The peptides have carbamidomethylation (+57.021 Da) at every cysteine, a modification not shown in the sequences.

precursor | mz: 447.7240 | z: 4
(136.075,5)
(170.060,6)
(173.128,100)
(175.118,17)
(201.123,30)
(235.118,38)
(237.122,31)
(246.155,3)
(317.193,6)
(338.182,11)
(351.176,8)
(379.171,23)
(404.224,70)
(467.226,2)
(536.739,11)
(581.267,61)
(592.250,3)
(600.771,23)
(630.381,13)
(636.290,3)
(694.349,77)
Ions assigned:
ion	m/z
y1	175.118
y2	246.155
y3	317.193
y4	404.224
b8++	536.739
b9-NH3++	592.250
b9++	600.771
b10++	636.290
Proposed peptides:
- WDRFMAHQQAISAAR (99%)
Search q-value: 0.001 | Taxon: Pseudomonas putida | Residues whose order the peaks leave open: W1-Q8

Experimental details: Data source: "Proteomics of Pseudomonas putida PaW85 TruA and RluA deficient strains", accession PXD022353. The material is from Pseudomonas putida KT2440. Protein digestion was performed with trypsin. Mass spectrometer used: LTQ Orbitrap XL.